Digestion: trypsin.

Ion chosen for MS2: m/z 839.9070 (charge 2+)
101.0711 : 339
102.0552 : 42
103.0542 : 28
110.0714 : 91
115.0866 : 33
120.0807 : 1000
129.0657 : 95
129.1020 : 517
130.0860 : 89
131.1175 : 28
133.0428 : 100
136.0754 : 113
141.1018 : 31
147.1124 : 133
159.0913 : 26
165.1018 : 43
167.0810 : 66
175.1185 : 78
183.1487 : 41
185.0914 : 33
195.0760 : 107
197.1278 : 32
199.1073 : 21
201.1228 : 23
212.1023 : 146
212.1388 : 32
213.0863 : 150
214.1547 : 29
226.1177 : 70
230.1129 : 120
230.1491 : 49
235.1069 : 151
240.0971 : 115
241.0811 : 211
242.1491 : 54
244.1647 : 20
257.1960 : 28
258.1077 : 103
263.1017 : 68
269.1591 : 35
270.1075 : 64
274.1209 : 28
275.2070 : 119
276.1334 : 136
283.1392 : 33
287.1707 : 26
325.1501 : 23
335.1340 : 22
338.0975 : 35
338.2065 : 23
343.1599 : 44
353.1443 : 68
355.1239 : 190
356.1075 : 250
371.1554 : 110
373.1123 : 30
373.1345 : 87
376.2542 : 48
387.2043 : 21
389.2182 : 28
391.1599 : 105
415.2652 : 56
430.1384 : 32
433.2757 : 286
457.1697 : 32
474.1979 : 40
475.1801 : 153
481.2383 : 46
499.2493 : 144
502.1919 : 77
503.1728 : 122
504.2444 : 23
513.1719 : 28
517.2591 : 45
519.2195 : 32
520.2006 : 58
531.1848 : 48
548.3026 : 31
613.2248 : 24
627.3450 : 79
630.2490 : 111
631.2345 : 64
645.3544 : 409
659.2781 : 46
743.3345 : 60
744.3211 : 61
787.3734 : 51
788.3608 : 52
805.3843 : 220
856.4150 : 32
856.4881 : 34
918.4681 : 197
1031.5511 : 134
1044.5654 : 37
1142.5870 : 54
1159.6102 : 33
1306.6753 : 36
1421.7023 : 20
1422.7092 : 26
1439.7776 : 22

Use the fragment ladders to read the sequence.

In neutral form, the 2+ precursor at m/z 839.9070 has a mass of 1677.799 Da.

The y series goes from the C-terminus, and its starting value is water plus a proton (19.018):
y1 147.1124: +128.0946 = K
y2 275.2070: +128.0946 = K
y3 376.2542: +101.0472 = T
y4 433.2757: +57.0215 = G
y5 548.3026: +115.0269 = D
y6 645.3544: +97.0518 = P
y7 805.3843: +160.0299 = C(+57.02)
y8 918.4681: +113.0838 = L/I
y9 1031.5511: +113.0830 = L/I
y10 1159.6102: +128.0591 = Q
y11 1306.6753: +147.0651 = F
y12 1421.7023: +115.0270 = D
Gap between the last y ion and the whole peptide (MH+): 257.10 = possibly A + W, or E + Q

b ladder (N-terminus first), start = proton (1.007):
b2 258.1077: +257.1004 = possibly A + W, or C(+57.02) + P, or E + Q
b3 373.1345: +115.0268 = D
b4 520.2006: +147.0661 = F

Putting the steps together: (257.1004 Da)DFQLLC[Carbamidomethyl]PDGTKK. This is not a full sequence. Read L as L or I.

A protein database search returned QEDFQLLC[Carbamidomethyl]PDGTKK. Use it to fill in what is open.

257.1004 = QE (calculated 257.101)
Its calculated mass is 1677.803 Da, and the precursor gives 1677.799.

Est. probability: 0.99
Interpreted peaks:
y1	147.1124
y2	275.2070
y3	376.2542
y4	433.2757
y5	548.3026
y6	645.3544
y7	805.3843
y8	918.4681
y9	1031.5511
y10	1159.6102
y11	1306.6753
y12	1421.7023
b2	258.1077
b3	373.1345
b4	520.2006
y1-18	129.1020
y1-17	130.0860
y2-18	257.1960
y4-18	415.2652
y6-18	627.3450
y7-18	787.3734
y7-17	788.3608
y10-17	1142.5870
b2-18	240.0971
b2-17	241.0811
b3-18	355.1239
b3-17	356.1075
b4-18	502.1919
b4-17	503.1728
b5-18	630.2490
b5-17	631.2345
b6-18	743.3345
b6-17	744.3211
b7-18	856.4150
a1	101.0711
a2	230.1129
internal PD-28	185.0914
internal TK-18	212.1388
internal PD	213.0863
internal QL-28	214.1547
internal TK	230.1491
internal DF-28	235.1069
internal QL	242.1491
internal DF	263.1017
internal GTK-18	269.1591
internal PDG	270.1075
internal LC[Carbamidomethyl]	274.1209
internal FQ	276.1334
internal GTK	287.1707
internal PDGT	371.1554
internal LLC[Carbamidomethyl]	387.2043
internal FQL	389.2182
internal DFQ	391.1599
internal C[Carbamidomethyl]PDG	430.1384
internal PDGTK	499.2493
internal DFQL	504.2444
imm. E	102.0552
imm. F	120.0807
imm. C(cam)	133.0428
y12 iso1	1422.7092